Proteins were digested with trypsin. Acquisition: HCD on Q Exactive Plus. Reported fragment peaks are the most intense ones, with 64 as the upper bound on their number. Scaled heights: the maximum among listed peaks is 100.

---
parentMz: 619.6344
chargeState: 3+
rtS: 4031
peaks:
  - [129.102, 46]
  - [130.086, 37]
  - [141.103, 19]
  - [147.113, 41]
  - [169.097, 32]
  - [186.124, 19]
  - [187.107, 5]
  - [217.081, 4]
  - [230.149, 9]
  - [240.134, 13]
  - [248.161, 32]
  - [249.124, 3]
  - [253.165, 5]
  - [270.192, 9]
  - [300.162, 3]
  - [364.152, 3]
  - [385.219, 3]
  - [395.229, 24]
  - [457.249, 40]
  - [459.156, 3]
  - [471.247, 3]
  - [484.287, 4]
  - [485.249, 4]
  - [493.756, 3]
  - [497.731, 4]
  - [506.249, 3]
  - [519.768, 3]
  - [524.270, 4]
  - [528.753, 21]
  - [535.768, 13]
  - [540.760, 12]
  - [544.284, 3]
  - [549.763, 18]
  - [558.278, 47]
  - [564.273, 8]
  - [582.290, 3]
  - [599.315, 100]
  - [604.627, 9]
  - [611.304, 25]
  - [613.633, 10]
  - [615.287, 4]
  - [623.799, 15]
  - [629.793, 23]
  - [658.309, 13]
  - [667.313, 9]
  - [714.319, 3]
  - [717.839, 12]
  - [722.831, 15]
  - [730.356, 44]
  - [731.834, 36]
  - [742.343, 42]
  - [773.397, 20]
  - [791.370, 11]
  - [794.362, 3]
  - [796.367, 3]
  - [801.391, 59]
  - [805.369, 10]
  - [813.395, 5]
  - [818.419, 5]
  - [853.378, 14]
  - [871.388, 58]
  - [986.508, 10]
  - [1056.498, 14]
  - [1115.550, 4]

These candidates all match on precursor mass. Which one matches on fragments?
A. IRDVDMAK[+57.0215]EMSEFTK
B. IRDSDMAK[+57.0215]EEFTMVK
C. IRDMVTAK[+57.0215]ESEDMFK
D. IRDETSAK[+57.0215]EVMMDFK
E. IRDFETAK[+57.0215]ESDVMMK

Answer A: IRDVDMAK[+57.0215]EMSEFTK. Matched b and y ions per candidate: 27 for A, 4 for B, 4 for C, 4 for D and 4 for E.

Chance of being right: 90%
Peak assignments:
ion	m/z
y(1)-H2O	129.102
y(1)-NH3	130.086
y(1)	147.113
internal SE	217.081
y(2)-H2O	230.149
y(2)	248.161
internal FT	249.124
b(2)-NH3	253.165
b(2)	270.192
b(5)++	300.162
internal SEF	364.152
b(3)	385.219
y(3)	395.229
b(4)	484.287
b(8)-NH3++	485.249
b(8)++	493.756
y(4)	524.270
y(8)++	528.753
b(9)-NH3++	549.763
b(9)++	558.278
y(9)++	564.273
b(5)-NH3	582.290
b(5)	599.315
y(5)	611.304
p-H2O+++	613.633
b(10)-NH3++	615.287
b(10)++	623.799
y(10)++	629.793
b(11)-H2O++	658.309
b(11)++	667.313
b(12)-H2O++	722.831
b(6)	730.356
b(12)++	731.834
y(6)	742.343
a(7)	773.397
y(13)++	794.362
b(13)-H2O++	796.367
b(7)	801.391
b(13)++	805.369
y(7)-H2O	853.378
y(7)	871.388
b(8)	986.508
y(8)	1056.498
b(9)	1115.550